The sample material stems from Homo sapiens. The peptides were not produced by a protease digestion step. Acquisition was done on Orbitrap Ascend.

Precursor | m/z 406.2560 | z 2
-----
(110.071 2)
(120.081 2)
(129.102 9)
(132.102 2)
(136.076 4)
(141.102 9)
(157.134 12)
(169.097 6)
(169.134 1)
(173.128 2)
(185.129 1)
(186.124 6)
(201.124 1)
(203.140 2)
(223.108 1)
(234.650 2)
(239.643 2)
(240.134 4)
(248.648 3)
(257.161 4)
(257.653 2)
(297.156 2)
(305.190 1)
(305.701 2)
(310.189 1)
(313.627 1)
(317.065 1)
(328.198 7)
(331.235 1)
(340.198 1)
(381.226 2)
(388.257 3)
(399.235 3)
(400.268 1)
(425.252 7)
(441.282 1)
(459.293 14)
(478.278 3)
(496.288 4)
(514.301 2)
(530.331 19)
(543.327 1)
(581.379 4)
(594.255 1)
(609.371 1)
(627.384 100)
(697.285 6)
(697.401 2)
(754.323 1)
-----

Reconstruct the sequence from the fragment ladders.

The uncharged mass of the precursor at m/z 406.2560 (2+) is 810.497 Da.

y series, C-terminal end first, starting from the mass of water plus a proton (19.018):
y1 132.102: +113.084 = L/I
y2 203.140: +71.038 = A
y3 331.235: +128.095 = K
y4 388.257: +57.022 = G
y5 459.293: +71.036 = A
y6 530.331: +71.038 = A
y7 627.384: +97.053 = P
Spacing between the final y ion and MH+: 184.12 = a gap (could be A + L/I, in either order)

b series from the N-terminal end, starting value H+ (1.007):
b2 185.129: +184.122 = a gap (could be A + L/I, in either order)
b 609.371: +424.242 = a gap of unknown composition
Remainder from the last b ion to MH+ minus water: 184.12 = a gap (could be A + L/I, in either order)

From these steps alone: <gap 184.122>PAAGKAL. L = Leu or Ile.

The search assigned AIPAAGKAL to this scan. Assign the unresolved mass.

184.122: AI, 184.121 by calculation
Calculated mass 810.496 Da; observed 810.497 Da.

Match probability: 99%
Peak annotations:
627.384 → y7
530.331 → y6
459.293 → y5
157.134 → a2
141.102 → internal PA-CO
328.198 → internal AAGK
425.252 → internal PAAGK
186.124 → internal GK
169.097 → internal PA
257.161 → internal AGK
581.379 → a7
496.288 → internal PAAGKA
240.134 → internal PAA
388.257 → y4
132.102 → y1
297.156 → internal PAAG
203.140 → y2
185.129 → b2
609.371 → b7
305.190 → b7++
331.235 → y3